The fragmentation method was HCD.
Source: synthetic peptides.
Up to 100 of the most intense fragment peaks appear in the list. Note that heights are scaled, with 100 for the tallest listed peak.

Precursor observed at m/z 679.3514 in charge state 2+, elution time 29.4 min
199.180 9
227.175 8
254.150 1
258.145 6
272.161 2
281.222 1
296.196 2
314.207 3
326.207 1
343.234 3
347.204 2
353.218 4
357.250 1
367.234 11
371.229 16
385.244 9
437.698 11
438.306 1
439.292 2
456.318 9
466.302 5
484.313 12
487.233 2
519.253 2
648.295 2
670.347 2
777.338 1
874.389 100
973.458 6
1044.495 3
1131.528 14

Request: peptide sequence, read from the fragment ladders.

The precursor, m/z 679.3514 with charge state 2+, has neutral mass 1356.688 Da.

Reading the y ions from the C-terminus, with water plus a proton (19.018) as the start:
y? 347.204: +328.186 = residues not identified by this step
y? 519.253: +172.049 = a mass that would fit D + G
y? 648.295: +129.042 = E
y? 777.338: +129.043 = E
y? 874.389: +97.051 = P
y? 973.458: +99.069 = V
y? 1044.495: +71.037 = A
y? 1131.528: +87.033 = S
Subtracting the last y ion from MH+: 226.17 = a gap consistent with L/I + L/I

With a proton (1.007) as the starting point, the b ladder from the N-terminus reads:
b2 227.175: +226.168 = a gap consistent with L/I + L/I
b3 314.207: +87.032 = S
b4 385.244: +71.037 = A
b5 484.313: +99.069 = V

Putting the steps together: <gap 226.168>SAVPEE<gap 172.049><gap 328.186>. This is not a full sequence.

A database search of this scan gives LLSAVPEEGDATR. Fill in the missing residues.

The gap of 226.168 is LL, calculated 226.168.
The gap of 172.049 is GD, calculated 172.048.
The gap of 328.186 is ATR, calculated 328.186.
Peptide mass: 1356.689 Da (calculated).

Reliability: 0.99
Fragment matches:
347.204: y3
519.253: y5
648.295: y6
777.338: y7
874.389: y8
437.698: y8(2+)
973.458: y9
487.233: y9(2+)
1044.495: y10
1131.528: y11
227.175: b2
314.207: b3
385.244: b4
484.313: b5
296.196: b3-H2O
367.234: b4-H2O
466.302: b5-H2O
199.180: a2
357.250: a4
456.318: a5
670.347: p-H2O(2+)
254.150: int LSA-H2O
258.145: int SAV
272.161: int LSA
371.229: int LSAV